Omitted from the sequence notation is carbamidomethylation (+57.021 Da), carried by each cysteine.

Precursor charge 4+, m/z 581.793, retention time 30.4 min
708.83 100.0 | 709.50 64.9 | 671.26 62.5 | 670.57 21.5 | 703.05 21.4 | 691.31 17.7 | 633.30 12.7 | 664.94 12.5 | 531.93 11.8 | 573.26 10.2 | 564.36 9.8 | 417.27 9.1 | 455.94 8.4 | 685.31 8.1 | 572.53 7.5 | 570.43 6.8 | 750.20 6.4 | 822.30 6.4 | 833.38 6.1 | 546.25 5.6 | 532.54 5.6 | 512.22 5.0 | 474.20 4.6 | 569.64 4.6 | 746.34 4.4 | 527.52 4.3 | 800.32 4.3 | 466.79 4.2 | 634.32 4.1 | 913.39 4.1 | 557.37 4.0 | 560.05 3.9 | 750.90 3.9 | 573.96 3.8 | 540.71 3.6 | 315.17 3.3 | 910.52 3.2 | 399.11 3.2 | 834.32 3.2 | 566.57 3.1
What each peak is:
570.43 → b7+
691.31 → y7-NH3+
Peptide call: GETGPAGPSGAPGPAGARGAPGPQGPR
ID confidence: 45%
Alternative assignments: RGFLSSSSLHGHM(ox)QVHERNK with an M+1 precursor 10%
More than one sequence is compatible with the scan.

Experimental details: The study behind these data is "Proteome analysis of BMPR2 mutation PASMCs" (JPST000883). The sample was obtained from Mus musculus. Sample conditions: material: pulmonary artery smooth muscle cells; genotype: BMPR2 mutant, PERK conditional knockout; treatment: hypoxia. Proteolysis was carried out with trypsin. Tandem mass spectra were obtained on Orbitrap Fusion ETD. Fragment masses are of low resolution, good to about 0.5 m/z.